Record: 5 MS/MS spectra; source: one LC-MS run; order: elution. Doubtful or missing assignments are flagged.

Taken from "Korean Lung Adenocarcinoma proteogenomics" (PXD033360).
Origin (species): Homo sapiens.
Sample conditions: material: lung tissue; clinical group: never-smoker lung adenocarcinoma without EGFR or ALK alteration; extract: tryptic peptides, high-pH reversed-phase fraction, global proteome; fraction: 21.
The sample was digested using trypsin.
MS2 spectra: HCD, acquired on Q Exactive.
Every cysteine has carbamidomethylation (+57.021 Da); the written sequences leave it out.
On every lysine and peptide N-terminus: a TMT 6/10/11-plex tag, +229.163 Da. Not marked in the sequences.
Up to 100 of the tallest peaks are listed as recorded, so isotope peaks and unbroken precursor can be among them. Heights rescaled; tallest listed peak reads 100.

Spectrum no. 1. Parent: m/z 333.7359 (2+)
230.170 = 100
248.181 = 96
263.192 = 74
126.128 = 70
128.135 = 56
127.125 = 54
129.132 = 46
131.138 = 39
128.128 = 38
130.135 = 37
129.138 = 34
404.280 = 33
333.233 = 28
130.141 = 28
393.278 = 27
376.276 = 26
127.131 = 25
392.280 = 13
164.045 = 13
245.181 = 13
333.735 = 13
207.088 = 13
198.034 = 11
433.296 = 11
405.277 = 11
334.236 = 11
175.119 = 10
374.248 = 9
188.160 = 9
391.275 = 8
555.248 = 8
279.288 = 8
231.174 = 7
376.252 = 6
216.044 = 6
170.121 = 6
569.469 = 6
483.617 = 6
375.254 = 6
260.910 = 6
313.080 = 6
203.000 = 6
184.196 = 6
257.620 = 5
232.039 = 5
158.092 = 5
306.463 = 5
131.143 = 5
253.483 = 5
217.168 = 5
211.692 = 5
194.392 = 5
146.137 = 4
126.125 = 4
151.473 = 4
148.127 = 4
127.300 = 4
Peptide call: unidentified

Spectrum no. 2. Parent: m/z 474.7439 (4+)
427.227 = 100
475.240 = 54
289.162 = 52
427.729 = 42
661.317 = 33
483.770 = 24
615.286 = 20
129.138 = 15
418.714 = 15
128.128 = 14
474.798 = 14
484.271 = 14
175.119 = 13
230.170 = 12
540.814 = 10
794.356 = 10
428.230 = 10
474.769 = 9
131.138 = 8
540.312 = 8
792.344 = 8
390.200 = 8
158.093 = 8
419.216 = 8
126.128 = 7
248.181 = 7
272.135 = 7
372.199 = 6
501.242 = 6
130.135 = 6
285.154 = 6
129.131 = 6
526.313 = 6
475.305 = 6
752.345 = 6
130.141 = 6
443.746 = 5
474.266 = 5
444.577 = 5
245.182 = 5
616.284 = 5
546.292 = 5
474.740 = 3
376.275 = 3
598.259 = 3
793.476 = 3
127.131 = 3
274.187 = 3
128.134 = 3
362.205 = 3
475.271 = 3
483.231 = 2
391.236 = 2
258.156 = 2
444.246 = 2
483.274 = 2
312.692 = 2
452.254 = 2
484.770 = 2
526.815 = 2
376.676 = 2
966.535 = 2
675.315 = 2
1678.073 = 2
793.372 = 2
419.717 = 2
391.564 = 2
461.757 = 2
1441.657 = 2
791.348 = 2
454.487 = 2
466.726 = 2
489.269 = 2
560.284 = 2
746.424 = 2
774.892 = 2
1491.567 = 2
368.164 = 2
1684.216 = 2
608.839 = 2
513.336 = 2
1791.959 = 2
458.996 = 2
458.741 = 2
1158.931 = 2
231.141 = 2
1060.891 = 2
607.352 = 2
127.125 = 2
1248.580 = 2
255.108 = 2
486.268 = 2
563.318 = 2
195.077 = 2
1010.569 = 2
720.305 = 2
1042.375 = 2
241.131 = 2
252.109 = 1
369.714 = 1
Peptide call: unidentified

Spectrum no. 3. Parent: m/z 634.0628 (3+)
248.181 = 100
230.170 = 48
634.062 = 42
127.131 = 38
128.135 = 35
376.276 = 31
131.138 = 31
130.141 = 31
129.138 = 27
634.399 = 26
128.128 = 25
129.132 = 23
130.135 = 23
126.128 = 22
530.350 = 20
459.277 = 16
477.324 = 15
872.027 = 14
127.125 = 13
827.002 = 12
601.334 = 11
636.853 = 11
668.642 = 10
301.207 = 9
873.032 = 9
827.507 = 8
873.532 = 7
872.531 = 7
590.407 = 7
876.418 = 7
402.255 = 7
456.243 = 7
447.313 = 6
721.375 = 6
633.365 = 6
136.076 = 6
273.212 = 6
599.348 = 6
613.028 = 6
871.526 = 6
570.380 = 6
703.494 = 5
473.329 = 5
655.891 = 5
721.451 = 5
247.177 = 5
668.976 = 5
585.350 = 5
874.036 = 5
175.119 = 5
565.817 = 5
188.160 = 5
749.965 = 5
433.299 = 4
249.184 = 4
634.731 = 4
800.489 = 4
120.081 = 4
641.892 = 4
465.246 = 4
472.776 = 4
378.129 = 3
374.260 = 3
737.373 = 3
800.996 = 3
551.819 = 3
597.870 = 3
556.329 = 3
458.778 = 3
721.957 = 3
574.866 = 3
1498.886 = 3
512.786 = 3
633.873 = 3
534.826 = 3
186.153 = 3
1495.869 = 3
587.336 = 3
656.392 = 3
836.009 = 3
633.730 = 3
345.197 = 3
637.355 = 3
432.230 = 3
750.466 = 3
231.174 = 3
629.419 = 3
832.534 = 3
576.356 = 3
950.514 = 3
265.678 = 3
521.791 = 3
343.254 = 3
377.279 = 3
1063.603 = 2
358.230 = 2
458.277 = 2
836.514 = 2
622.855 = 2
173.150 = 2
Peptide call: not identified

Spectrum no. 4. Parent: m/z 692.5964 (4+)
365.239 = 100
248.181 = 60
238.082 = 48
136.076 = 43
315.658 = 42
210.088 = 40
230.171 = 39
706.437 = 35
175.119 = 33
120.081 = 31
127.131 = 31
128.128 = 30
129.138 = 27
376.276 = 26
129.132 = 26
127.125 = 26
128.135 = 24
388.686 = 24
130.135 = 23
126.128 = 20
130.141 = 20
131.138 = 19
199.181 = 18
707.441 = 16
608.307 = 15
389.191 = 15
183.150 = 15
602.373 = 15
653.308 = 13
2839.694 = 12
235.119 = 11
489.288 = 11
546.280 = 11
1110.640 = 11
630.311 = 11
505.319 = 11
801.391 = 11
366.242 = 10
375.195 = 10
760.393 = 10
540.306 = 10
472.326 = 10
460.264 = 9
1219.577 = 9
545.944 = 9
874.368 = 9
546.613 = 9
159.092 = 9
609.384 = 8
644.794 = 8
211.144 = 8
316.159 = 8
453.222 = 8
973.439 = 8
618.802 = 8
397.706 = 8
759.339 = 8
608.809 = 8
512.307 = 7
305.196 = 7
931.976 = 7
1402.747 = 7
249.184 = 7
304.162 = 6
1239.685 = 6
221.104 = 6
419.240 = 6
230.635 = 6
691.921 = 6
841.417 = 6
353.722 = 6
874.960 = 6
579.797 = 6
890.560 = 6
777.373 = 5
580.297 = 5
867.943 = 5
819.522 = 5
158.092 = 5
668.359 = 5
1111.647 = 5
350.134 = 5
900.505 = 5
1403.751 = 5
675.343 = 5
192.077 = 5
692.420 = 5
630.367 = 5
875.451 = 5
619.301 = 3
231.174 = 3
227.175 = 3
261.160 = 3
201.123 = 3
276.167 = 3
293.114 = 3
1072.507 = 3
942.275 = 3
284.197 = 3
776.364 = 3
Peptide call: not identified

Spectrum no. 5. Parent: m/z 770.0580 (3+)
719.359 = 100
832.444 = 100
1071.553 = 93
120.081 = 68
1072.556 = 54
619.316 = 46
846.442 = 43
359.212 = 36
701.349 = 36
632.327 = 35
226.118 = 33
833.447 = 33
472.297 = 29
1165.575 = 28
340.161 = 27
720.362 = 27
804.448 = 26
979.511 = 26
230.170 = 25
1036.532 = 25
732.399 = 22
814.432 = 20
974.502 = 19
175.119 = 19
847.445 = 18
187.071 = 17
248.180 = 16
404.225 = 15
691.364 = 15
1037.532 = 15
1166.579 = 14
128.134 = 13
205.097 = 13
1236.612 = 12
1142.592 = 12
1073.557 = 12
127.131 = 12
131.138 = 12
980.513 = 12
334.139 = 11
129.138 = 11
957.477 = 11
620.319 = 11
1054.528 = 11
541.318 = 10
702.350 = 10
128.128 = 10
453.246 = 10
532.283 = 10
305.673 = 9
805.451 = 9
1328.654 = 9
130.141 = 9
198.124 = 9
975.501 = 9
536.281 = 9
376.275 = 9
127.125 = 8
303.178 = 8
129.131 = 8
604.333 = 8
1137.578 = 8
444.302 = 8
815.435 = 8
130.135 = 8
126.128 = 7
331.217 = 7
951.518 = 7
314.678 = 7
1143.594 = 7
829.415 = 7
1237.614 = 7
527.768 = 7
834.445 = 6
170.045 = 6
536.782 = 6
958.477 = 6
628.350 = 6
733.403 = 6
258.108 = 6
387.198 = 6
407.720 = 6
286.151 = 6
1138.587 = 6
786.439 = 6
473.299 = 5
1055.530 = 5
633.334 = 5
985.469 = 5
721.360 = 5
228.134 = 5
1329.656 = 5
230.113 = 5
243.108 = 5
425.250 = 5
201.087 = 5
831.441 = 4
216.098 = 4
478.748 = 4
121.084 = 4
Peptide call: unknown